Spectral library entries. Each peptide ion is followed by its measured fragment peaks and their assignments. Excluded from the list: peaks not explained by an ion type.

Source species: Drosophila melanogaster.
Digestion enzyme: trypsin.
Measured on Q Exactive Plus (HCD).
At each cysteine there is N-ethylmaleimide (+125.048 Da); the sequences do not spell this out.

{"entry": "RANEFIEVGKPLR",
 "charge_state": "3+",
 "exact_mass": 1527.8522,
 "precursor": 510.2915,
 "Mz": [120.081, 175.119, 285.690, 309.654, 335.224, 368.230, 385.256, 390.741, 399.745, 430.716, 456.286, 471.232, 504.287, 504.617, 513.351, 570.373, 618.299, 669.442, 703.389, 731.384, 780.474, 798.483, 832.430, 860.424, 959.496, 1016.515],
 "intensity": [82, 32, 14, 6, 22, 7, 66, 18, 10, 6, 7, 65, 6, 9, 10, 100, 89, 45, 11, 38, 10, 62, 7, 81, 9, 8],
 "annotation": ["Imm-F", "y(1)", "y(5)++", "b(5)++", "y(6)++", "y(3)-NH3", "y(3)", "y(7)-H2O++", "y(7)++", "b(7)++", "y(8)++", "b(4)", "parent-H2O+++", "parent-NH3+++", "y(4)", "y(5)", "b(5)", "y(6)", "a(6)", "b(6)", "y(7)-H2O", "y(7)", "a(7)", "b(7)", "b(8)", "b(9)"]}
Probability correct: 0.99